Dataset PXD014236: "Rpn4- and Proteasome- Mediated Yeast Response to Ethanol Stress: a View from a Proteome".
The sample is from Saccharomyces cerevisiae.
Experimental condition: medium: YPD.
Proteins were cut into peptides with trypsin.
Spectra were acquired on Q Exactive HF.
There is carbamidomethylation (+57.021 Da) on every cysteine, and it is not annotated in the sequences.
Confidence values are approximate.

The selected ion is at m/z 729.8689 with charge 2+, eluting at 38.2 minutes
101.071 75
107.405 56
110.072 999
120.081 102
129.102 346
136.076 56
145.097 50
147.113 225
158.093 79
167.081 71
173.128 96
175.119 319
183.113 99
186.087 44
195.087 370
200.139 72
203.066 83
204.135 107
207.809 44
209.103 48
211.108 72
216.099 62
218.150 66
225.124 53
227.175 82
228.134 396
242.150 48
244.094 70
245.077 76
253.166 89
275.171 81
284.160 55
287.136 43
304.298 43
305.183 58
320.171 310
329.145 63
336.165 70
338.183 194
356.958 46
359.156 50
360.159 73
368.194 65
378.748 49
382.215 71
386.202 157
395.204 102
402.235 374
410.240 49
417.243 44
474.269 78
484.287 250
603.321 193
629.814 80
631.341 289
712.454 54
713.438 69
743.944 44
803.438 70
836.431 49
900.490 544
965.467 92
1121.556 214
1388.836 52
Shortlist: {"SIHGVEGAFSAQGAK": "99%"}
Calculated monoisotopic mass: 1457.7263 Da
Mass error: -2.1 ppm
Bond coverage: 9 of 14
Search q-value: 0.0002
Neutral mass: 1457.723 Da
Termini: one end was not made by the enzyme
Peak annotations: 110.072 = H immonium; 129.102 = y1-H2O; 320.171 = b3-H2O; 147.113 = y1; 1121.556 = y12; 338.183 = b3; 386.202 = y4-NH3; 120.081 = F immonium; 395.204 = b4; 183.113 = b2-H2O; 173.128 = a2; 965.467 = y10; 275.171 = y3; 629.814 = y13++; 474.269 = y5; 101.071 = Q immonium; 200.139 = y2-H2O; 218.150 = y2; 836.431 = y9; 287.136 = int SAQ